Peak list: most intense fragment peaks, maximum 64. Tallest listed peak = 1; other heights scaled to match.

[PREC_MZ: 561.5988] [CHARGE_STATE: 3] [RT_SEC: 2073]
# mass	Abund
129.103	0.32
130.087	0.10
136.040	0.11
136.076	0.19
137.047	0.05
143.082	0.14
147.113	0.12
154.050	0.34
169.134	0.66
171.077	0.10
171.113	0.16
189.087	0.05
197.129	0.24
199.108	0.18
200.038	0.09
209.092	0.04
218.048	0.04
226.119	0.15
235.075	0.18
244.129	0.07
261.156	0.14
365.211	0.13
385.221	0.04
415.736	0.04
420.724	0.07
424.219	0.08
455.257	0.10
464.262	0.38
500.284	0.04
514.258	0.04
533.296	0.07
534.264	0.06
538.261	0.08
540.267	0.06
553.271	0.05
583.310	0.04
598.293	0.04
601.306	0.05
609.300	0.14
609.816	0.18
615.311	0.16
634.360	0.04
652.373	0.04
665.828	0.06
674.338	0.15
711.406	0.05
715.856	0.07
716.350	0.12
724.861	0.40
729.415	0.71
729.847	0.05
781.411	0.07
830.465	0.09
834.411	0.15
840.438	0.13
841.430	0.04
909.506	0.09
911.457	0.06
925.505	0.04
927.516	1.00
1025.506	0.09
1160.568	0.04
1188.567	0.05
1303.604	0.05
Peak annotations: 724.861: y12++, 129.103: y1-H2O+, 136.076: imm(Y), 609.816: y10++, 235.075: b2+, 674.338: y11++, 834.411: y7+, 261.156: y2+, 609.300: y5+, 147.113: y1+, 171.077: b2-CH4SO+, 130.087: y1-NH3+, 538.261: y4+, 424.219: y3+, 244.129: y2-NH3+, 715.856: y12-H2O++, 540.267: p-CH4SO+++, 665.828: y11-NH3++, 601.306: y10-NH3++, 553.271: y9++, 500.284: TELR internal, 385.221: LRD internal
Proposed peptide: SM[Oxidation]TELRDPQANYNK, 99%
Calculated monoisotopic mass: 1681.7730 Da
Precursor error: +0.9 ppm
Intensity explained: 31%
Bond coverage: 10 of 13
Source protein: Endopeptidase PepO (pepO, D8DYM9)
Protein positions: 225-238
Organism: Segatella baroniae
Order taken from the database: S1-M2, R6-D7, P8-Q9

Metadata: Sample species: Segatella baroniae B14. Sample conditions: strain: B14; material: cells; medium: M2-B. Digestion of the proteins employed trypsin. The spectra come from Q Exactive HF, and fragmentation was by HCD.